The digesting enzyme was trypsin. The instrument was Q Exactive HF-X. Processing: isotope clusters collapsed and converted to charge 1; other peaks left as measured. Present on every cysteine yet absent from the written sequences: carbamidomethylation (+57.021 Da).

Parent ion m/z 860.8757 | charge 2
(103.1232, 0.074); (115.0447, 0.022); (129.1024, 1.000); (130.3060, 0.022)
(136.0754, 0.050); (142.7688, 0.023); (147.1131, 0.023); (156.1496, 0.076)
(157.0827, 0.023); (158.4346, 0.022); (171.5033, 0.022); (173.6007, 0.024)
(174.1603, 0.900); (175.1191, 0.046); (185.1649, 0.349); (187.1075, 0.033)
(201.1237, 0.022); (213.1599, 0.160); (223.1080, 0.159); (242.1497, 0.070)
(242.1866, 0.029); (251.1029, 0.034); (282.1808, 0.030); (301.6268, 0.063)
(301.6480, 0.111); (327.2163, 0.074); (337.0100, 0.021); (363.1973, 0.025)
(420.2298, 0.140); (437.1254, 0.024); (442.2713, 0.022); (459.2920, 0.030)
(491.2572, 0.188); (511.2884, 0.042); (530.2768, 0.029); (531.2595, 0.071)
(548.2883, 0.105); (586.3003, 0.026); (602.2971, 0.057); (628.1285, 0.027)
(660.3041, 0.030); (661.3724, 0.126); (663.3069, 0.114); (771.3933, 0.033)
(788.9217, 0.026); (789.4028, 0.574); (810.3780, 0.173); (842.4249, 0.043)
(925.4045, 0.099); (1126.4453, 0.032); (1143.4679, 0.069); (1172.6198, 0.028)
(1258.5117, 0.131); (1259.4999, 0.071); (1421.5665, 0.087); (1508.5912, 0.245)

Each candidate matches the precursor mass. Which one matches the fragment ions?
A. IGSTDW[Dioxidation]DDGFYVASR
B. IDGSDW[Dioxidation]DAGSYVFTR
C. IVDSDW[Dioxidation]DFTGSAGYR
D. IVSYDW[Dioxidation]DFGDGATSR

D (IVSYDW[Dioxidation]DFGDGATSR).

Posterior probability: 90%
Peak assignments:
ion	m/z
imm Y	136.08
y1	175.12
a2	185.16
b2	213.16
b3-H2O	282.18
y3	363.20
y5	491.26
y7	663.31
y8	810.38
y9	925.40
y10-NH3	1126.45
y10	1143.47
y11	1258.51
y12	1421.57
y13	1508.59